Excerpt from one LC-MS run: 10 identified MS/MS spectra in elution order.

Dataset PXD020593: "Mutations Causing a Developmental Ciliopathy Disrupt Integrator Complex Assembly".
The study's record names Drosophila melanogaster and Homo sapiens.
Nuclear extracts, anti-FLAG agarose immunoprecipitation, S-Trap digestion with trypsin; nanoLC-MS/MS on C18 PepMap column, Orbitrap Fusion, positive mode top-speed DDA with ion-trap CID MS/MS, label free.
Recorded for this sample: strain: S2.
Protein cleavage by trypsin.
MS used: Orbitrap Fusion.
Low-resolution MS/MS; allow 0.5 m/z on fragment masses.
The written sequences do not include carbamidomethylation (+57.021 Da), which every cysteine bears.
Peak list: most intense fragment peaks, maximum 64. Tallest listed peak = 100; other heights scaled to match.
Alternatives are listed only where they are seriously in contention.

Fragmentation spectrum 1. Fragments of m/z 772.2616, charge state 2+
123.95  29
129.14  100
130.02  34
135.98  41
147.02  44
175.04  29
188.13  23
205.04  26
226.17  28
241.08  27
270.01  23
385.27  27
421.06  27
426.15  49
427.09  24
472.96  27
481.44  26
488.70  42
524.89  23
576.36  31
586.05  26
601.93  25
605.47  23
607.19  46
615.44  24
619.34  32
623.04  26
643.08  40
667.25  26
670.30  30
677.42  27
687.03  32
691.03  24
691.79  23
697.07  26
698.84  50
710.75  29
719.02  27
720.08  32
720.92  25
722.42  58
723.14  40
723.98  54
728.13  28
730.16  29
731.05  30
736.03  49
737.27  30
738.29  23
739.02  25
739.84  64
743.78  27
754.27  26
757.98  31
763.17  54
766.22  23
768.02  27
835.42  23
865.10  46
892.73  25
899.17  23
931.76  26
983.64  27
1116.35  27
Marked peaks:
m/z 421.06: y3 +MRD
m/z 607.19: y5 +GE
m/z 736.03: y6 +E
m/z 865.10: y7 +E
m/z 605.47: y10^2+ +DDD
m/z 670.30: y11^2+ +E
m/z 743.78: y12^2+ +M(ox)
m/z 205.04: b2 +GM(ox)
m/z 719.02: y6-NH3
m/z 763.17: precursor-H2O^2+
Proposed peptide: GM(ox)EDDDEEGEMRD (90%)
Explained intensity: 17%
Protein match: Small nuclear ribonucleoprotein F (SmF, Q24297)

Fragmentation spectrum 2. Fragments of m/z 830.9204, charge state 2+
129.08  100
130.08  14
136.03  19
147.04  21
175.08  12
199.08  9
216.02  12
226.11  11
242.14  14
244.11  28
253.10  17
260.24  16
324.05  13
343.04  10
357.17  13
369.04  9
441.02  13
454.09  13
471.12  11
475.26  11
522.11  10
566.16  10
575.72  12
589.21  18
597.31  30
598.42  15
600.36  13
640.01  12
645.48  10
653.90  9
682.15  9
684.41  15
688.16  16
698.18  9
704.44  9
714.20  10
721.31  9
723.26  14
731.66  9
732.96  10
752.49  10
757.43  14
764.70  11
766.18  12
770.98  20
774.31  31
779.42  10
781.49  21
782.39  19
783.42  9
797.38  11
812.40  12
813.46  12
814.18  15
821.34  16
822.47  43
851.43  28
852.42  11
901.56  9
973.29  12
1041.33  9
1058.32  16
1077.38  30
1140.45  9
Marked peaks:
m/z 147.04: y1 +K
m/z 260.24: y2 +I
m/z 475.26: y4 +SQ
m/z 589.21: y5 +N
m/z 1077.38: y9
m/z 774.31: y13^2+
m/z 242.14: b2 +IK
m/z 357.17: b3 +D
m/z 471.12: b4 +N
m/z 973.29: b8
m/z 129.08: y1-H2O
m/z 454.09: b4-NH3
m/z 566.16: b5-H2O
Proposed peptide: IKDNLCNDVNSQIK (99%)
Explained intensity: 30%
Protein match: Syndapin, isoform C (Synd, A0A0B4KH28)

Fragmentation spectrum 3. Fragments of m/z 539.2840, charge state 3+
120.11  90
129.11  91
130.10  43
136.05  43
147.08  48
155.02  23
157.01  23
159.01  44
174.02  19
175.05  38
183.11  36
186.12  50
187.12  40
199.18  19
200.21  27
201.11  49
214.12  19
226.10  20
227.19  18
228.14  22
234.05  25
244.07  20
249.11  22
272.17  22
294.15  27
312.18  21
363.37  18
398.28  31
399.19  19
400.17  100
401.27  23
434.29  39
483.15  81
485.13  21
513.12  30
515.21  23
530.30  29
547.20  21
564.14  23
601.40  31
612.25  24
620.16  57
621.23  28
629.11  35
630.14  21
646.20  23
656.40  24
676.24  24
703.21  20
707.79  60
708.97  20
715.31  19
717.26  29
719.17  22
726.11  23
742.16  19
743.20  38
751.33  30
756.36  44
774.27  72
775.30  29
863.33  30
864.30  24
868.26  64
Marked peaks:
m/z 147.08: y1 +K
m/z 400.17: y4 +PGV
m/z 513.12: y5 +L
m/z 717.26: y7 +GF
m/z 774.27: y8 +G
m/z 707.79: y14^2+
m/z 751.33: y15^2+ +S
m/z 743.20: b7
m/z 129.11: y1-H2O
m/z 228.14: y2-H2O
m/z 174.02: a2
m/z 120.11: immonium F
m/z 401.27: y4 isotope
m/z 775.30: y8 isotope
Proposed peptide: NSCRPGAVGGFLPGVK (99%)
Explained intensity: 31%
Protein match: RNA-splicing ligase RtcB homolog (RtcB, Q9VIW7)

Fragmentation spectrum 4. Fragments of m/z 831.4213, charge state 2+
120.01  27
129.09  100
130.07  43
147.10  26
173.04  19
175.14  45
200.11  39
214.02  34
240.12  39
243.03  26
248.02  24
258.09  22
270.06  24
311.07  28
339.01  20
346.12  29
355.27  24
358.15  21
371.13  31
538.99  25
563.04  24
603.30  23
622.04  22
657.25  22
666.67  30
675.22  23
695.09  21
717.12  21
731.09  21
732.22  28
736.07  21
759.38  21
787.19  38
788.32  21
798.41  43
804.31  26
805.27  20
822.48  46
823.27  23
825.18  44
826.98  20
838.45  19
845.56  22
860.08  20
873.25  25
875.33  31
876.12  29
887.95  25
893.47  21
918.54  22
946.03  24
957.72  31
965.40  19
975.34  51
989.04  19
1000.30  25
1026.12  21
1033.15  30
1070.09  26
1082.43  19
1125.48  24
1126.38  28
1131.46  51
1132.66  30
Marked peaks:
m/z 175.14: y1 +R
m/z 787.19: y6
m/z 1000.30: y8 +NV
m/z 1131.46: y9 +M
m/z 258.09: b2 +EK
m/z 371.13: b3 +L
m/z 875.33: b7
m/z 270.06: y2-H2O
m/z 240.12: b2-H2O
m/z 822.48: precursor-H2O^2+
m/z 788.32: y6 isotope
Proposed peptide: EKLCMNVEQEIIR (98%)
Explained intensity: 20%

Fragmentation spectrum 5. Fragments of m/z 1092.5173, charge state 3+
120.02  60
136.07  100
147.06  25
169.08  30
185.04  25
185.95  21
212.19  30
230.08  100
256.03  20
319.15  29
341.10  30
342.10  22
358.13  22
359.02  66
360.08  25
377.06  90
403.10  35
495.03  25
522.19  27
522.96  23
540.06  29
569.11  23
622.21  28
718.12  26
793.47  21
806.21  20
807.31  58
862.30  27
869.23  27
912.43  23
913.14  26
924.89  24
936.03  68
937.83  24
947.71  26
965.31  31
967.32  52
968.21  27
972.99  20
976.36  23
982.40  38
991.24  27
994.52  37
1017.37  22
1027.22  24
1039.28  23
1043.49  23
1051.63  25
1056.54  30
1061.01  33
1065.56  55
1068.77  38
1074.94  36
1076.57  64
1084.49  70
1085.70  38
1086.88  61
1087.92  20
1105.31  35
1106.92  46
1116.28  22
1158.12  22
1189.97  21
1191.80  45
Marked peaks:
m/z 319.15: y3 +SGR
m/z 1105.31: y10
m/z 807.31: y14^2+
m/z 1084.49: y19^2+
m/z 1191.80: y21^2+ +VD
m/z 967.32: y26^3+
m/z 230.08: b2 +QT
m/z 377.06: b3 +F
m/z 540.06: b4 +Y
m/z 1017.37: b18^2+
m/z 522.19: b4-H2O
m/z 976.36: b9-NH3
m/z 991.24: y9 or y17^2+
m/z 120.02: immonium F
m/z 136.07: immonium Y
Proposed peptide: QTFYPASVVDGEQLQLQEHNQNQSQSSGR (90%)
Explained intensity: 34%
Protein match: Uncharacterized protein, isoform C (Dmel\CG17233, Q9VWA0)

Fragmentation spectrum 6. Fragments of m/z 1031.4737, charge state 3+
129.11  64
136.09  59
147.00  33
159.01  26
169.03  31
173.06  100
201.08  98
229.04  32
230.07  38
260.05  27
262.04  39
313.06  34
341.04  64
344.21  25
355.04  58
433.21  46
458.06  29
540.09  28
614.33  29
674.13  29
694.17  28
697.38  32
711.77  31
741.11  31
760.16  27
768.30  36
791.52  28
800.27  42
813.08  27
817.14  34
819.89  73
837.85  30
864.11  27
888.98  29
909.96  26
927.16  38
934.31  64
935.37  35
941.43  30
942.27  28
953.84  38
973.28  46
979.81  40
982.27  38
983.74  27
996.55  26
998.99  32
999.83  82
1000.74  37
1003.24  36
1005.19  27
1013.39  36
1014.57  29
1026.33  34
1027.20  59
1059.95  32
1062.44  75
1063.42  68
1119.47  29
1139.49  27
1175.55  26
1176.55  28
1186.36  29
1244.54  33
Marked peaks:
m/z 147.00: y1 +K
m/z 433.21: y4 +SAK
m/z 934.31: y9
m/z 1062.44: y11 +GA
m/z 1175.55: y12 +L
m/z 999.83: y19^2+
m/z 201.08: b2 +SL
m/z 817.14: b8
m/z 129.11: y1-H2O
m/z 173.06: a2
m/z 136.09: immonium Y
m/z 935.37: y9 isotope
Proposed peptide: SLAGTEEEYDDSQIYSELGAADSVESAKK (90%)
Explained intensity: 28%
Protein match: Centrosome-associated zinc finger protein Cp190 (Cp190, Q24478)

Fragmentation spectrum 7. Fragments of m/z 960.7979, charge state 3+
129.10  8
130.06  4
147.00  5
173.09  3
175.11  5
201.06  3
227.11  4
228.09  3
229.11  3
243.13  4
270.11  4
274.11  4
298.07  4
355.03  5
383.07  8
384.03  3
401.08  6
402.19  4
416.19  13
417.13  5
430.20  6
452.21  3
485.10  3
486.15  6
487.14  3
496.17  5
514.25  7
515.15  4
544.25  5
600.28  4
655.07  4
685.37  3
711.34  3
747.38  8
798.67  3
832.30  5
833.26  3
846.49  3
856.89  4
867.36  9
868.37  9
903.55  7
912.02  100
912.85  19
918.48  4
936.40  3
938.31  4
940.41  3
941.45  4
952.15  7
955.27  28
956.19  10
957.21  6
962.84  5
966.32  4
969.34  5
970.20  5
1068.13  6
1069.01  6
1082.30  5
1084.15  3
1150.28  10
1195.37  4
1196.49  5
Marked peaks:
m/z 147.00: y1 +K
m/z 430.20: y3 +PW
m/z 832.30: y6 +NQC
m/z 969.34: y7 +H
m/z 1068.13: y18^2+
m/z 1196.49: y20^2+ +EK
m/z 912.02: b23^3+
m/z 600.28: b5-H2O
m/z 955.27: y16^2+ or b8-NH3
m/z 833.26: y6 isotope
Proposed peptide: QSSWEKPEALMTPAELLHNQCPWK (90%)
Explained intensity: 37%
Protein match: LD24714p (Prp40, Q9VQK5)

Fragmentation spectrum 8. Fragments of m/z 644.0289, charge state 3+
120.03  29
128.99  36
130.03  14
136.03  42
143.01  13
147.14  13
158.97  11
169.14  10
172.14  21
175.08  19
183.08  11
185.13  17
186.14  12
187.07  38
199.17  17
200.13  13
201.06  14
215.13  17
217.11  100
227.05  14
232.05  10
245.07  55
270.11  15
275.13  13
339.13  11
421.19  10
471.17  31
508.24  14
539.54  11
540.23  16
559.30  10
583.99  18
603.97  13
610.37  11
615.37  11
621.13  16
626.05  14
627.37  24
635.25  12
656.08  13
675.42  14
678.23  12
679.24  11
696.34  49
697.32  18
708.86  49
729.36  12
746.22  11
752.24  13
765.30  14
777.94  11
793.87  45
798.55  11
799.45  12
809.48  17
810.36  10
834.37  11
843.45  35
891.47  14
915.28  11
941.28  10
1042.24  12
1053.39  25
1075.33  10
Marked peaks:
m/z 147.14: y1 +K
m/z 275.13: y3 +AG
m/z 471.17: y5 +PV
m/z 696.34: y7 +PK
m/z 809.48: y8 +L
m/z 583.99: y11^2+ +LDE
m/z 627.37: y12^2+ +S
m/z 708.86: y13^2+ +Y
m/z 765.30: y14^2+ +I
m/z 793.87: y15^2+ +G
m/z 843.45: y16^2+ +V
m/z 245.07: b2 +ML
m/z 128.99: y1-H2O
m/z 187.07: y2-NH3
m/z 227.05: b2-H2O
m/z 217.11: a2
m/z 136.03: immonium Y
m/z 697.32: y7 isotope
m/z 810.36: y8 isotope
Proposed peptide: MLVGIYSLDELPKPVAGK (99%)
Explained intensity: 51%

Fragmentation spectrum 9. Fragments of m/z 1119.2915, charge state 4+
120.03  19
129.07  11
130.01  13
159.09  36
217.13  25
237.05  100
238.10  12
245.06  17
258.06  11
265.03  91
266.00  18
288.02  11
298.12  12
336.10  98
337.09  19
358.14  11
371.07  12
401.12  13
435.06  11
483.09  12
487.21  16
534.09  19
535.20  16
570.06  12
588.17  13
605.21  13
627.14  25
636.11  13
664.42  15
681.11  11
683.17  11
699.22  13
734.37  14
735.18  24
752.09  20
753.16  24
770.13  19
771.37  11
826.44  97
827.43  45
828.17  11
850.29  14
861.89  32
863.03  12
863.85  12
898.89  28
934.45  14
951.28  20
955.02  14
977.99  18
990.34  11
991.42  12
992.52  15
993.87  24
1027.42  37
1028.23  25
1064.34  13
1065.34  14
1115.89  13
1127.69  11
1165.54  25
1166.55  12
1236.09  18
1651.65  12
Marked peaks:
m/z 664.42: y5
m/z 735.18: y6 +A
m/z 850.29: y7 +D
m/z 951.28: y8 +T
m/z 1064.34: y9 +L
m/z 1165.54: y10 +T
m/z 1651.65: y14
m/z 826.44: y14^2+
m/z 861.89: y15^2+ +A
m/z 955.02: y16^2+ +W
m/z 990.34: y17^2+ +A
m/z 993.87: y26^3+
m/z 1065.34: y28^3+ +DV
m/z 265.03: b2 +TY
m/z 336.10: b3 +A
m/z 483.09: b4 +F
m/z 570.06: b5 +S
m/z 699.22: b6 +E
m/z 770.13: b7 +A
m/z 130.01: y1-NH3
m/z 258.06: y2-NH3
m/z 681.11: b6-H2O
m/z 237.05: a2
m/z 120.03: immonium F
m/z 159.09: immonium W
m/z 1166.55: y10 isotope
Proposed peptide: TYAFSEAPLSTIDVPFRNPSDADAWAPFLETLTDAEMEKK (90%)
Explained intensity: 54%
Protein match: GH08712p (Snr1, Q24090)

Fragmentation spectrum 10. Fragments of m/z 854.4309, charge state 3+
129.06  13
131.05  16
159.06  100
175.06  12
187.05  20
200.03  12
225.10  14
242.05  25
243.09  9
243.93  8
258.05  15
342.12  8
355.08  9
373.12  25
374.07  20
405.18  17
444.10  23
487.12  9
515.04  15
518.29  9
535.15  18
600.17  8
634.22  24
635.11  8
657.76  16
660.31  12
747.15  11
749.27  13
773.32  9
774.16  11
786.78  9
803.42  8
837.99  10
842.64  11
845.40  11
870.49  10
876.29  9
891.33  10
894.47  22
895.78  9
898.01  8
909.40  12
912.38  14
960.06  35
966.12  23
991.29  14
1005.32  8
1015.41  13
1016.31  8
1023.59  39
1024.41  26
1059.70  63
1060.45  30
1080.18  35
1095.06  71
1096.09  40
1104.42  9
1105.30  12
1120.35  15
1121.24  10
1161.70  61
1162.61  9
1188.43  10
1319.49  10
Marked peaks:
m/z 175.06: y1 +R
m/z 535.15: y4 +SCI
m/z 634.22: y5 +V
m/z 747.15: y6 +I
m/z 876.29: y7 +E
m/z 991.29: y8 +D
m/z 1120.35: y9 +E
m/z 1319.49: y11 +AK
m/z 660.31: y11^2+
m/z 773.32: y13^2+ +LI
m/z 837.99: y14^2+ +E
m/z 894.47: y15^2+ +L
m/z 960.06: y16^2+ +M
m/z 1023.59: y17^2+ +Q
m/z 1059.70: y18^2+ +A
m/z 1095.06: y19^2+ +A
m/z 1188.43: y20^2+ +W
m/z 187.05: b2 +DA
m/z 373.12: b3 +W
m/z 444.10: b4 +A
m/z 515.04: b5 +A
m/z 774.16: b7 +QM
m/z 657.76: b12^2+
m/z 355.08: b3-H2O
m/z 159.06: immonium W
m/z 635.11: y5 isotope
m/z 1121.24: y9 isotope
Proposed peptide: DAWAAQMLELIAKEDEIVSCIR (99%)
Explained intensity: 52%
Protein match: Rho GTPase-activating protein 92B (RhoGAP92B, Q9VDS5)